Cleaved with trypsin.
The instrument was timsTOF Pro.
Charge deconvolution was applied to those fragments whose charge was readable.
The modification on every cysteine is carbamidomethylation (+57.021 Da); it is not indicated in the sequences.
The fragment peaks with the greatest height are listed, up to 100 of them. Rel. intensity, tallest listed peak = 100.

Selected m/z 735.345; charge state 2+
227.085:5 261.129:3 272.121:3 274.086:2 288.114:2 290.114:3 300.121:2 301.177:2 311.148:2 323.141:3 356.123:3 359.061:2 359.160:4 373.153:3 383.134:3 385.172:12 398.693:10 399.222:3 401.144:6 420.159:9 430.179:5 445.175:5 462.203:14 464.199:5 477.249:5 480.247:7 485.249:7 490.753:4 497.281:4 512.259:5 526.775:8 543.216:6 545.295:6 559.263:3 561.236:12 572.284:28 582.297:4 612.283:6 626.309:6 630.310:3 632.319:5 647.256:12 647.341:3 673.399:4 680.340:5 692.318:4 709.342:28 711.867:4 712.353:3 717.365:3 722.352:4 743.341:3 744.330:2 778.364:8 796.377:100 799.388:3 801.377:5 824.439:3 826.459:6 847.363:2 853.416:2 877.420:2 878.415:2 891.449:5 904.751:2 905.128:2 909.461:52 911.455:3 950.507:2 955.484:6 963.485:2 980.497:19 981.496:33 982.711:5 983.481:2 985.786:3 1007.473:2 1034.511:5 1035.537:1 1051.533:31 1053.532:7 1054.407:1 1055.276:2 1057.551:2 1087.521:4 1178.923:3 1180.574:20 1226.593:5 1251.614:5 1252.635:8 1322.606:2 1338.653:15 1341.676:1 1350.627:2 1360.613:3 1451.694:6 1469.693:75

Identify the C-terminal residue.
Arginine (R)

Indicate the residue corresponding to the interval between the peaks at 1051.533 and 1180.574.
Difference 129.041, in line with glutamate (E) (residue mass 129.043).

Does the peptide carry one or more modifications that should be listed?
No, none to report.

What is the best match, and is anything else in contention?
MSAEAALSHSYFR
Probability: 99%

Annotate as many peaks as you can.
y3 (485.249); y4 (572.284); y5 (709.342); y6 (796.377); y6^2+ (398.693); y7 (909.461); y8 (980.497); y8^2+ (490.753); y9 (1051.533); y10 (1180.574); y11 (1251.614); y11^2+ (626.309); y12 (1338.653); b3 (290.114); b6 (561.236); y5-NH3 (692.318); y6-H2O (778.364); y7-H2O (891.449); y9-NH3 (1034.511); b8-H2O (743.341); p (1469.693); SAEA internal (359.160)

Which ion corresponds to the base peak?
m/z 796.377 corresponds to y6, i.e. the last 6 residues (SHSYFR), charge 1+.

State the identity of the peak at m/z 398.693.
m/z 398.693 is due to y6^2+, that is, the last 6 residues (SHSYFR), charge 2+.

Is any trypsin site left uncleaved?
It has none.